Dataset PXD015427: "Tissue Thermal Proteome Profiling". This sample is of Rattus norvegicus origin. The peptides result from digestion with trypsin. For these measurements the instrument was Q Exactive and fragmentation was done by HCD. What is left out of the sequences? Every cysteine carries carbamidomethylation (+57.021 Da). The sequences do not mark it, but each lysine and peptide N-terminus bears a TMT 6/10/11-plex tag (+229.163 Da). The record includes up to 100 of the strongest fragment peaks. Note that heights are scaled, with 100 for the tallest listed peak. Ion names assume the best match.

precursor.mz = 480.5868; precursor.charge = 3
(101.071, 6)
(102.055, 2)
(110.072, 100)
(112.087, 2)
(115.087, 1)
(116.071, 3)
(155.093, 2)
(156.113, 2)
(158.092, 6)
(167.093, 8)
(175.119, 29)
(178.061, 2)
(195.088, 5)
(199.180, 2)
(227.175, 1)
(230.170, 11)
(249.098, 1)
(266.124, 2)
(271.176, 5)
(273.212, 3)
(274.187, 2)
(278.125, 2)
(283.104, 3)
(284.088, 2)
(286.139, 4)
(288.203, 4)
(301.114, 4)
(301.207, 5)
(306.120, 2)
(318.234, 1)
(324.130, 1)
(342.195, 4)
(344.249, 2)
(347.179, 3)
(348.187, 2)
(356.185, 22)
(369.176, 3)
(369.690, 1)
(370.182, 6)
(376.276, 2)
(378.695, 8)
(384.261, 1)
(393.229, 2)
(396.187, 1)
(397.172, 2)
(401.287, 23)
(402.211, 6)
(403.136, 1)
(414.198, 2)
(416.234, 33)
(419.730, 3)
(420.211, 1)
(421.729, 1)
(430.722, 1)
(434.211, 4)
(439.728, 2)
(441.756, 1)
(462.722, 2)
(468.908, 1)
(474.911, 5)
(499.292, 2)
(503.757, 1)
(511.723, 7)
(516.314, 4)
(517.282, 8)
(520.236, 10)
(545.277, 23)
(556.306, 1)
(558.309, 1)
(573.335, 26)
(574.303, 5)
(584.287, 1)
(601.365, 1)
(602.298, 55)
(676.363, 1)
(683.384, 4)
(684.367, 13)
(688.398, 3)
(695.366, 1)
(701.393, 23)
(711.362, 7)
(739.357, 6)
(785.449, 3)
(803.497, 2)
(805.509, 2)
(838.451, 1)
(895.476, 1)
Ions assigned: imm(H) at 110.072 | b4 at 602.298 | b2 at 416.234 | y1 at 175.119 | y5 at 573.335 | y6 at 701.393 | b3 at 545.277 | y3 at 401.287 | y6-17 at 684.367 | whole tag at 230.170 | b8^2+ at 520.236 | int. GH-28 at 167.093 | a3 at 517.282 | a5 at 711.362 | b8-17^2+ at 511.723 | y1-17 at 158.092 | b5 at 739.357 | b5^2+ at 370.182 | imm(Q) at 101.071 | y2-17 at 271.176 | b1 at 301.207 | a4 at 574.303 | p-17^3+ at 474.911 | int. GH at 195.088 | y2 at 288.203 | int. GDL at 286.139 | y6-18 at 683.384 | int. QGD at 301.114 | y6-18^2+ at 342.195 | b6^2+ at 434.211 | y4 at 516.314 | y7^2+ at 419.730 | a1 at 273.212 | y4-17 at 499.292 | imm(R-17) at 112.087 | y8-17^2+ at 439.728 | b7^2+ at 462.722 | int. LL-28 at 199.180 | int. QGDL at 414.198 | int. HQ at 266.124 | imm(E) at 102.055 | int. EGH-18 at 306.120 | int. LL at 227.175 | y3-17 at 384.261 | y8 at 895.476 | y7 at 838.451 | int. EGH at 324.130 | b4-18 at 584.287 | y5-17 at 556.306 | y9-18^2+ at 503.757
Ranked matches: {"ADEGHQGDLLR": 0.99}
Molecular formula: C57[13C]4H99N18[15N]O21; Precursor mass error: +1.3 ppm; Intensity explained: 83%; Cleavages seen: 10 of 10; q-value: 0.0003; Organism: Rattus norvegicus; Observed mass: 1438.739 Da; Residues the ladder does not order: none